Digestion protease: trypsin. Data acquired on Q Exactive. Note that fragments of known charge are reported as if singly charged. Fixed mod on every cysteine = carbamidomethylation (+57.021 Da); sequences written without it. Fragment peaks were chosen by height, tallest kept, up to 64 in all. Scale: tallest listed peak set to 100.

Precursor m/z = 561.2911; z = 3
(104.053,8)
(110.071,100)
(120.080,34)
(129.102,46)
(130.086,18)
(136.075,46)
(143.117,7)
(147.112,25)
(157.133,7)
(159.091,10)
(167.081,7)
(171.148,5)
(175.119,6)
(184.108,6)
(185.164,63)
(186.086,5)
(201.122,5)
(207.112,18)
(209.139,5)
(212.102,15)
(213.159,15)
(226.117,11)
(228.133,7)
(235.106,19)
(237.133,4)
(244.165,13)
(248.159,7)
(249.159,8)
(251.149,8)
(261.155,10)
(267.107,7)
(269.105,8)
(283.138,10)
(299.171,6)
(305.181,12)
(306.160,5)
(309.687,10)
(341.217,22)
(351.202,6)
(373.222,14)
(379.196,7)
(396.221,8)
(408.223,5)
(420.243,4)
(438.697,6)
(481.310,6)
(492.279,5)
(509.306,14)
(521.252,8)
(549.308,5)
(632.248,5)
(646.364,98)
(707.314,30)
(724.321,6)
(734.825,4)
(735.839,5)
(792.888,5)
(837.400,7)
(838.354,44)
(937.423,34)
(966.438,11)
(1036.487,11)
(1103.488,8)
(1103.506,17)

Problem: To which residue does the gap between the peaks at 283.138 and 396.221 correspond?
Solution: The peaks are 113.083 apart, matching leucine or isoleucine (L/I) with residue mass 113.084.

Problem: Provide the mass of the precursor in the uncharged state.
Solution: (m/z − 1.00728) × 3 = 1680.851 Da.

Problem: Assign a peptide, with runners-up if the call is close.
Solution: PNALLHVVMGESEGTK
How sure: 0.99

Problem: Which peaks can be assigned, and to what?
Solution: 104.053 Imm-M | 110.071 Imm-H | 129.102 y1-H2O | 130.086 y1-NH3 | 147.112 y1 | 184.108 a2 | 186.086 internal-NA | 209.139 internal-HV-CO | 212.102 b2 | 237.133 internal-HV | 248.159 y2 | 251.149 internal-LH | 283.138 b3 | 299.171 internal-NAL | 305.181 y3 | 373.222 b7 2+ | 379.196 b4-NH3 | 396.221 b4 | 481.310 a5 | 492.279 b5-NH3 | 509.306 b5 | 521.252 y5 | 646.364 b6 | 707.314 y7 | 838.354 y8 | 937.423 y9 | 1036.487 y10

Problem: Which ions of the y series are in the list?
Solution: y1, y2, y3, y5, y7, y8, y9 and y10.

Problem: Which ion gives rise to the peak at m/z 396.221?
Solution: m/z 396.221 represents b4, namely the first 4 residues (PNAL), charge 1+.